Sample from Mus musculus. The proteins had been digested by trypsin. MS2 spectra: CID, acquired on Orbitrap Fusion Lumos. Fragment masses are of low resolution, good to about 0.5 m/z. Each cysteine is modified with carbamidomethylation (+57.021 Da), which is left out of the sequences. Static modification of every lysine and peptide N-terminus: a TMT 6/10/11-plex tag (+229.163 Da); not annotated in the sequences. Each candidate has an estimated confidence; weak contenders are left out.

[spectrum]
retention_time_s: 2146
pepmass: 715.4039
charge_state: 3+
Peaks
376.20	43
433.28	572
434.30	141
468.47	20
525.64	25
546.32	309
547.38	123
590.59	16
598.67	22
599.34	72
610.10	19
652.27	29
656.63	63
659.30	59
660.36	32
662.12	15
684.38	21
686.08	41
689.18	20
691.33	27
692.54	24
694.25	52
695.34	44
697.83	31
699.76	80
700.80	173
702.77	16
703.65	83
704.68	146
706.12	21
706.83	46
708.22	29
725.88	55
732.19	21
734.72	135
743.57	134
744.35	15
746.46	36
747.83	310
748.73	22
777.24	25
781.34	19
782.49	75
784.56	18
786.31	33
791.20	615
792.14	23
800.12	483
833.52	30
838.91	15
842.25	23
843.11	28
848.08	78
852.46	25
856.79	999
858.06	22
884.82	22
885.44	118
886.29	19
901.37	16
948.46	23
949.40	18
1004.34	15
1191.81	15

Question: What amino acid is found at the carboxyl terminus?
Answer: Lysine (K).

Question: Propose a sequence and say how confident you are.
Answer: THLSLATNEDSSLLGK
Estimated confidence: 0.99

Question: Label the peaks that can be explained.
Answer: y_1 376.20, y_2 433.28, y_2 iso1 434.30, y_3 546.32, y_3 iso1 547.38, y_4 659.30, y_4 iso1 660.36, b_11++ 699.76, b_12-H2O++ or b_12-NH3++ 734.72, b_12++ 743.57, y_5 746.46, y_13++ 782.49, b_13++ 800.12, y_6 833.52, b_6 852.46, b_14++ 856.79, b_15++ 885.44, y_7 948.46, y_7 iso1 949.40

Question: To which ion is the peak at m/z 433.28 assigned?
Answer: The ion y_2 accounts for m/z 433.28: the last 2 residues (GK), charge 1+.

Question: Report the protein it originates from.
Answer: Palmitoyltransferase ZDHHC5 (Zdhhc5, Q8VDZ4), residues 328 to 343.

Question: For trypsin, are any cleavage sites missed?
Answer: Zero missed sites.